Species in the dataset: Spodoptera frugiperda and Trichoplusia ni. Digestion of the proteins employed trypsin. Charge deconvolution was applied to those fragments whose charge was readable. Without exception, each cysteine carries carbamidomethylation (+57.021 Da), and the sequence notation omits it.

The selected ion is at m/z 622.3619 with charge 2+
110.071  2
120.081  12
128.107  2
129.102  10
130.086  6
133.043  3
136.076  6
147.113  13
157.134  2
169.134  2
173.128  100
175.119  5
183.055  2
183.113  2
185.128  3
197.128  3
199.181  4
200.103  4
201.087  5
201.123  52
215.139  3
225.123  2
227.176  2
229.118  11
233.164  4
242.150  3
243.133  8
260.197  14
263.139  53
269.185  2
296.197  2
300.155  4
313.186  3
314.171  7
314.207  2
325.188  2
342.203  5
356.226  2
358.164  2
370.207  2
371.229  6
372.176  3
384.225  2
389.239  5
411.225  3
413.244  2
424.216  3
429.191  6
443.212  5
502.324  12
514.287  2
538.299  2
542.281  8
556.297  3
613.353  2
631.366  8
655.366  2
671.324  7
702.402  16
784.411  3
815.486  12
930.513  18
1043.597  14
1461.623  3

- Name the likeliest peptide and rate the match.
  SLLDLAELEIK
Conf.: confident

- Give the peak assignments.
  129.102  y1-H2O
130.086  y1-NH3
147.113  y1
157.134  internal LA-CO
173.128  a2
183.113  b2-H2O
185.128  internal LA
199.181  internal LL-CO
201.087  internal AE
201.123  b2
215.139  internal EL-CO
225.123  internal EL-H2O
227.176  internal LL
229.118  internal LD
243.133  internal EL
260.197  y2
296.197  b3-H2O
300.155  internal DLA
314.171  internal LAE
314.207  b3
342.203  internal LLD
371.229  y3-H2O
372.176  internal ELE
389.239  y3
411.225  b4-H2O
443.212  internal AELE
502.324  y4
613.353  b6
631.366  y5
702.402  y6
815.486  y7
930.513  y8
1043.597  y9